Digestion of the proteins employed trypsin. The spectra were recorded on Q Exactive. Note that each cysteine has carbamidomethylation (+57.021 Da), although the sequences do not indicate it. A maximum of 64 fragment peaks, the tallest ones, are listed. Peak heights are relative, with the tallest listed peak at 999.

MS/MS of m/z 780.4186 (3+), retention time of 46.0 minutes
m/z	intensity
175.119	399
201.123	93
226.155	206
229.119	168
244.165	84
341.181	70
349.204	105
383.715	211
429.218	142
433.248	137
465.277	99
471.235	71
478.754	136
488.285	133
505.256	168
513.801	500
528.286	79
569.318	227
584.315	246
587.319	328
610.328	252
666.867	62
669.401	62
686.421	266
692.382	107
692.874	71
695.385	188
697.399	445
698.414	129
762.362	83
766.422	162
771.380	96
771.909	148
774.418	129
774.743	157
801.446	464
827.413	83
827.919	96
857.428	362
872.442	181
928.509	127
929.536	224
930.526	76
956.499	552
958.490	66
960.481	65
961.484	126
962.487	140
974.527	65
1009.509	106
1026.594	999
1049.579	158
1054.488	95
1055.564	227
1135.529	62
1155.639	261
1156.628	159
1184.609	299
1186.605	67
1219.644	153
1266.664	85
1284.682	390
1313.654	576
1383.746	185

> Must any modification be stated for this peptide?
No.

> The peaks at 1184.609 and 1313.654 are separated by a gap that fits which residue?
The residue matching the gap of 129.045 is glutamate (E), residue mass 129.043.

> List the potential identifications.
RDQALICVVEEPKDVVAIER
ID confidence: 0.99
Alternatives: n/a

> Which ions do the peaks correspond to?
175.119 is y1; 488.285 is y4; 686.421 is y6; 801.446 is y7; 929.536 is y8; 465.277 is y8++; 1026.594 is y9; 513.801 is y9++; 1155.639 is y10; 1284.682 is y11; 1383.746 is y12; 692.382 is y12++; 471.235 is b4; 584.315 is b5; 697.399 is b6; 349.204 is b6++; 857.428 is b7; 429.218 is b7++; 956.499 is b8; 478.754 is b8++; 1055.564 is b9; 528.286 is b9++; 1184.609 is b10; 1313.654 is b11; 827.413 is b14++; 669.401 is y6-NH3; 569.318 is y10-H2O++; 1266.664 is y11-H2O; 928.509 is a8; 774.418 is precursor-H2O+++; 774.743 is precursor-NH3+++; 201.123 is VE-CO internal; 226.155 is PK internal; 229.119 is VE internal; 341.181 is PKD internal; 827.919 is b14++ M+1

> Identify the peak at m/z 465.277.
m/z 465.277 = y8++; the last 8 residues (KDVVAIER), charge 2+.

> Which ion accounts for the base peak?
The ion y9 gives the peak at m/z 1026.594; it corresponds to the last 9 residues (PKDVVAIER), charge 1+.